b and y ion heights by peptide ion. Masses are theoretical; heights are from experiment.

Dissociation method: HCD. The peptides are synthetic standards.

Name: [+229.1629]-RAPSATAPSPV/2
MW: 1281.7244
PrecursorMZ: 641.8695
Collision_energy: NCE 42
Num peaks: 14
215.139 100 y(2)+
302.171 7 y(3)+
356.719 2 b(5)++
386.271 8 b(1)+
399.224 3 y(4)+
407.243 14 b(6)++
442.761 14 b(7)++
457.308 3 b(2)+
491.288 5 b(8)++
534.804 4 b(9)++
712.430 2 b(5)+
813.478 6 b(6)+
884.515 8 b(7)+
1068.600 2 b(9)+

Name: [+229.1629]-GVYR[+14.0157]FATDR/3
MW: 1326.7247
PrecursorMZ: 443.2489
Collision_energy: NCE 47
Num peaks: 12
175.119 100 y(1)+
287.192 100 b(1)+
290.146 11 y(2)+
360.224 7 b(4)++
386.260 93 b(2)+
390.212 2 y(6)++
391.194 12 y(3)+
433.758 1 b(5)++
462.231 19 y(4)+
471.743 2 y(7)++
549.323 16 b(3)+
609.299 12 y(5)+

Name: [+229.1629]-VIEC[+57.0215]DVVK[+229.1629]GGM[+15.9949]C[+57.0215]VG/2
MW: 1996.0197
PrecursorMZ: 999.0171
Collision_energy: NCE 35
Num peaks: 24
329.239 100 b(1)+
335.138 3 y(3)+
442.323 46 b(2)+
571.365 41 b(3)+
701.412 51 b(8)++
729.923 16 b(9)++
731.396 10 b(4)+
758.434 28 b(10)++
831.952 5 b(11)++
846.423 86 b(5)+
911.967 7 b(12)++
945.491 41 b(6)+
953.475 13 y(7)+
961.501 6 b(13)++
1044.560 37 b(7)+
1052.543 5 y(8)+
1151.611 7 y(9)+
1266.638 2 y(10)+
1401.818 4 b(8)+
1426.669 3 y(11)+
1458.839 1 b(9)+
1515.860 2 b(10)+
1555.712 4 y(12)+
1668.796 3 y(13)+

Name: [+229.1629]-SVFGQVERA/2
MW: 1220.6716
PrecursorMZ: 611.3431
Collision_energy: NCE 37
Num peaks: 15
246.156 61 y(2)+
317.202 65 b(1)+
375.199 10 y(3)+
416.271 59 b(2)+
474.267 7 y(4)+
563.339 59 b(3)+
566.819 39 b(8)++
602.326 27 y(5)+
620.361 39 b(4)+
659.347 26 y(6)+
748.419 100 b(5)+
806.416 35 y(7)+
847.488 30 b(6)+
905.484 21 y(8)+
976.530 22 b(7)+

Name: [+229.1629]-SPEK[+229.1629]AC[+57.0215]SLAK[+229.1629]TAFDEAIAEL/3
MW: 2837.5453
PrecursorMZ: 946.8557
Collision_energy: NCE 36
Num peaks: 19
132.102 18 y(1)+
261.145 12 y(2)+
317.202 71 b(1)+
332.182 12 y(3)+
450.781 12 b(4)++
486.300 18 b(5)++
543.298 18 b(3)+
566.315 41 b(6)++
609.831 35 b(7)++
666.373 35 b(8)++
701.892 18 b(9)++
880.521 35 b(10)++
931.045 29 b(11)++
966.563 29 b(12)++
1097.611 76 b(14)++
1162.132 71 b(15)++
1197.651 100 b(16)++
1254.193 24 b(17)++
1289.711 18 b(18)++

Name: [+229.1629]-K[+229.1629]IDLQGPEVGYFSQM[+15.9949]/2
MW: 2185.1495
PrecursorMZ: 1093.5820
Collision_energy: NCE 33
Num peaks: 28
166.053 47 y(1)+
294.112 39 y(2)+
381.144 51 y(3)+
528.212 24 y(4)+
587.428 29 b(1)+
605.882 8 b(7)++
670.403 100 b(8)++
691.276 5 y(5)+
700.512 14 b(2)+
719.937 66 b(9)++
748.297 7 y(6)+
748.448 96 b(10)++
815.539 65 b(3)+
829.980 47 b(11)++
847.365 3 y(7)+
903.514 19 b(12)++
928.623 18 b(4)+
947.030 12 b(13)++
1011.059 7 b(14)++
1056.682 42 b(5)+
1073.461 3 y(9)+
1113.703 22 b(6)+
1130.482 3 y(10)+
1210.756 1 b(7)+
1339.799 20 b(8)+
1438.867 12 b(9)+
1495.888 7 b(10)+
1658.952 3 b(11)+

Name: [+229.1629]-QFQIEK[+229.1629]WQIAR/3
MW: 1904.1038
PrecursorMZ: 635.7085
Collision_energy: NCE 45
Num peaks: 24
120.081 32 F immonium
175.119 100 y(1)+
246.156 18 y(2)+
358.229 91 b(1)+
359.240 20 y(3)+
487.299 32 y(4)+
505.297 46 b(2)+
515.822 6 y(6)++
580.343 2 y(7)++
616.874 33 b(6)++
633.356 67 b(3)+
636.885 4 y(8)++
673.378 28 y(5)+
700.914 3 y(9)++
709.913 9 b(7)++
746.440 22 b(4)+
773.943 6 b(8)++
774.448 13 y(10)++
875.482 45 b(5)+
1030.636 7 y(6)+
1159.678 7 y(7)+
1272.763 8 y(8)+
1400.821 4 y(9)+
1547.890 4 y(10)+

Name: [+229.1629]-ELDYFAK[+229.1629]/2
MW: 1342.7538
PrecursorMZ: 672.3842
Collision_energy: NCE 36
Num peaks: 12
359.213 49 b(1)+
376.276 35 y(1)+
447.313 31 y(2)+
472.297 17 b(2)+
587.324 100 b(3)+
594.381 28 y(3)+
750.387 28 b(4)+
757.445 57 y(4)+
872.472 22 y(5)+
897.456 26 b(5)+
968.493 17 b(6)+
985.556 23 y(6)+

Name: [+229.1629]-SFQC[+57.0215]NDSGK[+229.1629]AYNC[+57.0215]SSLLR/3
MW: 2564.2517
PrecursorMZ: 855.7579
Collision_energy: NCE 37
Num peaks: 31
175.119 67 y(1)+
288.203 11 y(2)+
317.202 31 b(1)+
401.287 9 y(3)+
464.271 20 b(2)+
488.319 9 y(4)+
575.351 9 y(5)+
592.329 27 b(3)+
720.895 7 y(10)++
735.382 11 y(6)+
741.874 24 b(9)++
749.406 16 y(11)++
752.360 9 b(4)+
777.393 29 b(10)++
792.922 100 y(12)++
850.435 62 y(13)++
858.924 16 b(11)++
866.403 7 b(5)+
907.457 7 y(14)++
915.946 11 b(12)++
981.430 51 b(6)+
987.472 11 y(15)++
995.961 4 b(13)++
1012.488 13 y(8)+
1039.477 7 b(14)++
1051.501 11 y(16)++
1082.993 9 b(15)++
1083.525 24 y(9)+
1125.036 11 y(17)++
1139.535 7 b(16)++
1196.077 24 b(17)++

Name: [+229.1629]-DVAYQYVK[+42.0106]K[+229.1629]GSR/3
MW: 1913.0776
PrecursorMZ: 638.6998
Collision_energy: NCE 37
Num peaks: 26
175.119 45 y(1)+
262.151 5 y(2)+
319.172 18 y(3)+
338.719 4 y(4)++
345.197 75 b(1)+
423.772 11 y(5)++
444.266 44 b(2)+
473.306 9 y(6)++
515.303 100 b(3)+
554.837 11 y(7)++
618.867 11 y(8)++
676.430 10 y(4)+
678.366 60 b(4)+
700.398 11 y(9)++
735.917 22 y(10)++
785.451 40 y(11)++
798.464 5 b(9)++
806.425 56 b(5)+
826.974 6 b(10)++
846.536 19 y(5)+
870.490 29 b(11)++
945.604 12 y(6)+
969.488 22 b(6)+
1068.556 11 b(7)+
1108.668 10 y(7)+
1236.726 7 y(8)+